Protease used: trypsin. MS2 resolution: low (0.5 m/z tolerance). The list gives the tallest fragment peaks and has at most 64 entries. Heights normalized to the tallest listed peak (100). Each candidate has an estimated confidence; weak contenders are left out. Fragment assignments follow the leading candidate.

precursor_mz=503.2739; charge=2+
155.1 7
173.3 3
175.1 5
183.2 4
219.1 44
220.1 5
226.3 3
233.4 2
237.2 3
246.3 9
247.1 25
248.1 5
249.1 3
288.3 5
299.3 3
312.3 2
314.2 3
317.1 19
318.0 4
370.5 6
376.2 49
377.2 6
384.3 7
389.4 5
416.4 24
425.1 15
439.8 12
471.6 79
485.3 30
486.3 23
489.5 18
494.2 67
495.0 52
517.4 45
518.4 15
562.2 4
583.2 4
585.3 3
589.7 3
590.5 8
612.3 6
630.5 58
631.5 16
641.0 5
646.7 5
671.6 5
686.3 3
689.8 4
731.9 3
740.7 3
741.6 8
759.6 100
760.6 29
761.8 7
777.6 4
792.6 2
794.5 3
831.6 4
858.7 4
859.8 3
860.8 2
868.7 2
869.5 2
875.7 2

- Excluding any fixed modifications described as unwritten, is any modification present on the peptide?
  Yes: oxidation on M1.

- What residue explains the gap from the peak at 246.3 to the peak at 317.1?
  Observed 70.8, residue mass 71.0, matched to alanine (A).

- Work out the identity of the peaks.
  759.6 y7, 494.2 parent-18^2, 630.5 y6, 376.2 b3, 517.4 y5, 219.1 a2, 247.1 b2, 416.4 y4, 317.1 y3, 489.5 b4, 631.5 y6 isotope, 518.4 y5 isotope, 246.3 y2, 590.5 b5, 741.6 y7-18, 377.2 b3 isotope, 175.1 y1, 671.6 b6-18, 831.6 b8, 858.7 y8, 299.3 y3-18

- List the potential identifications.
  M[+15.9949]VELTVAAR
Confidence in the match: 0.99
Competing matches: none found

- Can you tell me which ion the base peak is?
  The signal at m/z 759.6 is annotated y7: the last 7 residues (ELTVAAR), charge 1+.

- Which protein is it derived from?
  Selenocysteine insertion sequence-binding protein 2 (SECISBP2, Q96T21), residues 762 to 770.

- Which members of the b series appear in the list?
  b2, b3, b4, b5 and b8.

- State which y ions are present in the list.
  y1, y2, y3, y4, y5, y6, y7 and y8.